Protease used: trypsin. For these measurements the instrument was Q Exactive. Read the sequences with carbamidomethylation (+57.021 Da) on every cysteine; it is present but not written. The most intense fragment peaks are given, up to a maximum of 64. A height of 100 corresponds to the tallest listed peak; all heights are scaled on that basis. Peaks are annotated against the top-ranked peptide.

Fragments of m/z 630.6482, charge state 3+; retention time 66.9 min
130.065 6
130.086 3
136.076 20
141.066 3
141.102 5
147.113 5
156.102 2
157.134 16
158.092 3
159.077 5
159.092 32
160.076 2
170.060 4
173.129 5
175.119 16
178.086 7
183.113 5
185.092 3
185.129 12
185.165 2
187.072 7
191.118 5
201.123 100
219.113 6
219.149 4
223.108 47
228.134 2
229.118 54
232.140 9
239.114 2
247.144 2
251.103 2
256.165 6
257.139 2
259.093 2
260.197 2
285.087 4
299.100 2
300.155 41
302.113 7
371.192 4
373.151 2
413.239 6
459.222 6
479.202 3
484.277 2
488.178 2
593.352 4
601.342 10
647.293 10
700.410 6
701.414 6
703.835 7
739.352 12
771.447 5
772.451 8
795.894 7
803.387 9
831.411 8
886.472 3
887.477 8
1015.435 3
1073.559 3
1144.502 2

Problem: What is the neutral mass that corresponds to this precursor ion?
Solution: Using (m/z − 1.00728) × 3, the mass is 1888.923 Da.

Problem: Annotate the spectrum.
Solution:
ion	m/z
y(1) +R	175.119
y(2) +G	232.140
y(4) +SC	479.202
y(6) +PA	647.293
y(7) +R	803.387
y(8)++ +N	459.222
y(12)++	703.835
y(13)++ +A	739.352
y(14)++ +L	795.894
y(15)++ +A	831.411
b(2) +DI	229.118
b(3) +A	300.155
b(4) +L	413.239
b(5) +A	484.277
y(1)-NH3	158.092
y(9)-NH3	1015.435
a(2)	201.123
int(AS-H2O)	141.066
int(IA-CO)	157.134
int(AS)	159.077
int(IA)	185.129
int(AF-CO)	191.118
int(AF)	219.113
int(FV-CO)	219.149
int(VQ)	228.134
int(FV)	247.144
int(ALA)	256.165

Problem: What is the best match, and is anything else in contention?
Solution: DIALAFVQDNRPASCGR, 99%

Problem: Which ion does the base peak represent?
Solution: m/z 201.123, ion a(2), the first 2 residues (DI), charge 1+, minus CO.